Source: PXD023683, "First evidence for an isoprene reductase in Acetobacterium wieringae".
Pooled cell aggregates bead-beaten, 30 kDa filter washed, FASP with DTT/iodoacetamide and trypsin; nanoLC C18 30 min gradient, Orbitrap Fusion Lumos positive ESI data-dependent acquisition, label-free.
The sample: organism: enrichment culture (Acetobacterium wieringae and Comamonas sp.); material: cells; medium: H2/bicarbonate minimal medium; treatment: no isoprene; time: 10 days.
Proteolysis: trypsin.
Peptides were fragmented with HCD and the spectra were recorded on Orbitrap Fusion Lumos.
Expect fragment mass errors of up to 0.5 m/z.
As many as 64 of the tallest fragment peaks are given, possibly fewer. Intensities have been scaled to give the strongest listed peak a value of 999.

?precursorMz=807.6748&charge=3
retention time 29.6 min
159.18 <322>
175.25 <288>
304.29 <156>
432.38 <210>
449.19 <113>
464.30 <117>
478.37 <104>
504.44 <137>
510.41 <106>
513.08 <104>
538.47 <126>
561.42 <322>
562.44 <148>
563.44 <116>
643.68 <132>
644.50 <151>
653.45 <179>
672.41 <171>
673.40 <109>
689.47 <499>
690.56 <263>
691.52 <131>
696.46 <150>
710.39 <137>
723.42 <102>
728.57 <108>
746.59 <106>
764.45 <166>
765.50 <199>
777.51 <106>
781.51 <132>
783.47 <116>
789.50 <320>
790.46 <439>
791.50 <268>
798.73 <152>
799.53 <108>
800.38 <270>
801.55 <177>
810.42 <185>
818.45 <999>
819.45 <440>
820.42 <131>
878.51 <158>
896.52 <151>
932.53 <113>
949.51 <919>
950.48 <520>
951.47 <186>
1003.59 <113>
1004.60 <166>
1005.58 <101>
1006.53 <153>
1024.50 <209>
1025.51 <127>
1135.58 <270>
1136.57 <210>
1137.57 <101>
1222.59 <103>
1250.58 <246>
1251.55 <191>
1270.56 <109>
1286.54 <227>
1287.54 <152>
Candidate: IGETHDGVSQM(+15.99)DWMEQEQER (99%)
Modified residues: oxidation on M11 | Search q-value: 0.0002 | Measured neutral mass: 2420.003 Da
Interpreted peaks:
159.18 <322> [W immonium]
175.25 <288> [y_1]
304.29 <156> [y_2]
432.38 <210> [y_3]
449.19 <113> [?]
464.30 <117> [?]
478.37 <104> [?]
504.44 <137> [?]
510.41 <106> [?]
513.08 <104> [b_10²⁺]
538.47 <126> [b_5]
561.42 <322> [y_4]
562.44 <148> [y_4 isotope]
563.44 <116> [?]
643.68 <132> [?]
644.50 <151> [?]
653.45 <179> [b_6]
672.41 <171> [y_5-NH3]
673.40 <109> [?]
689.47 <499> [y_5]
690.56 <263> [y_5 isotope]
691.52 <131> [?]
696.46 <150> [?]
710.39 <137> [b_7]
723.42 <102> [?]
728.57 <108> [?]
746.59 <106> [?]
764.45 <166> [?]
765.50 <199> [?]
777.51 <106> [?]
781.51 <132> [a_8]
783.47 <116> [?]
789.50 <320> [?]
790.46 <439> [?]
791.50 <268> [?]
798.73 <152> [?]
799.53 <108> [?]
800.38 <270> [y_6-H2O]
801.55 <177> [y_6-H2O isotope]
810.42 <185> [?]
818.45 <999> [y_6]
819.45 <440> [y_6 isotope]
820.42 <131> [?]
878.51 <158> [b_9-H2O]
896.52 <151> [b_9]
932.53 <113> [y_7-NH3]
949.51 <919> [y_7]
950.48 <520> [y_7 isotope]
951.47 <186> [?]
1003.59 <113> [?]
1004.60 <166> [?]
1005.58 <101> [?]
1006.53 <153> [b_10-H2O]
1024.50 <209> [b_10]
1025.51 <127> [b_10 isotope]
1135.58 <270> [y_8]
1136.57 <210> [y_8 isotope]
1137.57 <101> [?]
1222.59 <103> [?]
1250.58 <246> [y_9]
1251.55 <191> [y_9 isotope]
1270.56 <109> [?]
1286.54 <227> [b_12]
1287.54 <152> [b_12 isotope]